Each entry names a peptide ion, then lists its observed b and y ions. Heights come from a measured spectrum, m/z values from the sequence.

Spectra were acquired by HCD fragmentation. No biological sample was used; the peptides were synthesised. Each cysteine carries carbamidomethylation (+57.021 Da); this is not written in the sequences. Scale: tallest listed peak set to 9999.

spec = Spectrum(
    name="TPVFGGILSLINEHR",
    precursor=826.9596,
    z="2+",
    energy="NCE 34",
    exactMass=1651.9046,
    ms2=[(175.119,2400,"y_1"),(199.108,6201,"b_2"),(298.176,7699,"b_3"),(312.178,3798,"y_2"),(441.220,700,"y_3"),(445.245,1999,"b_4"),(491.277,300,"y_8(2+)"),(502.266,600,"b_5"),(555.263,2199,"y_4"),(559.287,1300,"b_6"),(576.330,200,"y_10(2+)"),(604.841,300,"y_11(2+)"),(668.347,1999,"y_5"),(672.372,1200,"b_7"),(678.375,1200,"y_12(2+)"),(727.909,300,"y_13(2+)"),(776.436,1300,"y_14(2+)"),(781.432,1800,"y_6"),(785.456,300,"b_8"),(868.464,5800,"y_7"),(872.488,100,"b_9"),(981.548,6801,"y_8"),(1094.632,1400,"y_9"),(1151.653,3100,"y_10"),(1208.675,9999,"y_11"),(1355.743,8798,"y_12"),(1454.811,2300,"y_13")]
)

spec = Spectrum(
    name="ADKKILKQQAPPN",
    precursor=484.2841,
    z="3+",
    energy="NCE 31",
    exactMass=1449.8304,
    ms2=[(133.061,2400,"y_1"),(187.071,1000,"b_2"),(230.114,9999,"y_2"),(327.166,8300,"y_3"),(335.218,200,"b_6(2+)"),(398.203,300,"y_4"),(399.266,1200,"b_7(2+)"),(443.261,400,"b_4"),(463.295,300,"b_8(2+)"),(527.324,1200,"b_9(2+)"),(556.345,1700,"b_5"),(562.843,9501,"b_10(2+)"),(611.369,8998,"b_11(2+)"),(632.890,500,"y_11(2+)"),(659.896,700,"b_12(2+)"),(669.429,1500,"b_6")]
)

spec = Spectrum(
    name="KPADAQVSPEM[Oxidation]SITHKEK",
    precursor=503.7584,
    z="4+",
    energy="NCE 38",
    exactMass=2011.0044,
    ms2=[(147.113,2600,"y_1"),(226.155,1000,"b_2"),(276.155,1700,"y_2"),(297.192,700,"b_3"),(306.161,700,"b_6(2+)"),(399.211,600,"b_8(2+)"),(404.250,1800,"y_3"),(405.873,800,"y_10(3+)"),(412.219,2300,"b_4"),(421.740,300,"y_7(2+)"),(483.256,3601,"b_5"),(495.258,1200,"y_8(2+)"),(512.259,500,"b_10(2+)"),(541.309,1899,"y_4"),(559.779,900,"y_9(2+)"),(608.306,5600,"y_10(2+)"),(611.315,9999,"b_6"),(642.357,2500,"y_5"),(651.822,1899,"y_11(2+)"),(701.356,200,"y_12(2+)"),(710.383,3000,"b_7"),(755.441,500,"y_6"),(797.415,500,"b_8"),(842.473,1800,"y_7"),(989.508,1500,"y_8"),(1023.511,300,"b_10"),(1118.551,800,"y_9")]
)

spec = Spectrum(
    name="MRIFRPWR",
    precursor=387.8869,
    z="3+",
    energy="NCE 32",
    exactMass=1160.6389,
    ms2=[(175.119,6098,"y_1"),(229.629,1899,"y_3(2+)"),(288.149,2900,"b_2"),(307.680,500,"y_4(2+)"),(352.705,3000,"b_5(2+)"),(361.198,2199,"y_2"),(381.214,1999,"y_5(2+)"),(401.233,2199,"b_3"),(437.756,6401,"y_6(2+)"),(458.251,9999,"y_3"),(494.271,700,"b_7(2+)"),(548.301,1899,"b_4"),(801.455,100,"b_6")]
)

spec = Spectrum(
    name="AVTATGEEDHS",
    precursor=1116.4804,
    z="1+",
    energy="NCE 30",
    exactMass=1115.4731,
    ms2=[(243.109,8100,"y_2"),(358.136,3899,"y_3"),(444.245,2099,"b_5"),(487.178,5600,"y_4"),(616.221,3899,"y_5"),(630.309,1700,"b_7"),(673.242,9999,"y_6"),(774.290,8700,"y_7"),(845.327,4199,"y_8"),(874.379,4099,"b_9"),(946.375,6699,"y_9"),(1011.438,6801,"b_10")]
)

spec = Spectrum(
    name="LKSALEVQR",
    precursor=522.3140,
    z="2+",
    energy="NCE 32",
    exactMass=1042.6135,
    ms2=[(175.119,400,"y_1"),(242.186,1600,"b_2"),(303.178,200,"y_2"),(329.218,400,"b_3"),(400.255,200,"b_4"),(402.246,600,"y_3"),(465.772,2400,"y_8(2+)"),(531.289,900,"y_4"),(644.373,1000,"y_5"),(715.410,1500,"y_6"),(802.442,9999,"y_7"),(930.537,200,"y_8")]
)

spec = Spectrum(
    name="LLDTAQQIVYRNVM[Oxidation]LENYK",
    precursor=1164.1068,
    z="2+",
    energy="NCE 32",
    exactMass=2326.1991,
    ms2=[(147.113,1666,"y_1"),(227.175,1061,"b_2"),(310.176,5151,"y_2"),(342.202,3332,"b_3"),(424.219,9999,"y_3"),(443.250,1212,"b_4"),(514.287,1212,"b_5"),(553.262,4091,"y_4"),(642.346,1817,"b_6"),(666.346,3940,"y_5"),(770.404,1817,"b_7"),(813.381,1212,"y_6"),(907.467,1212,"y_14(2+)"),(993.509,3940,"y_16(2+)"),(1051.023,1817,"y_17(2+)"),(1345.657,1515,"y_10"),(1415.764,1515,"b_12"),(1444.725,1666,"y_11"),(1514.833,3789,"b_13"),(1685.868,1363,"y_13")]
)

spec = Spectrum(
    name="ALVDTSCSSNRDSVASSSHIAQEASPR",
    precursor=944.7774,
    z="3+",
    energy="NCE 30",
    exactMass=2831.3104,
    ms2=[(185.128,5000,"b_2"),(284.197,1100,"b_3"),(359.204,800,"y_3"),(430.241,1200,"y_4"),(504.765,3000,"y_9(2+)"),(559.283,800,"y_5"),(670.831,900,"y_13(2+)"),(687.342,2300,"y_6"),(758.379,9999,"y_7"),(871.463,4499,"y_8"),(981.435,4099,"b_19(2+)"),(1008.522,900,"y_9"),(1037.977,700,"b_20(2+)"),(1043.499,2099,"y_20(2+)"),(1073.495,900,"b_21(2+)"),(1123.514,1200,"y_21(2+)"),(1167.030,2700,"y_22(2+)"),(1202.046,1200,"b_23(2+)"),(1217.554,3000,"y_23(2+)"),(1269.618,1000,"y_12"),(1275.068,6801,"y_24(2+)"),(1324.602,3300,"y_25(2+)"),(1492.670,900,"b_14")]
)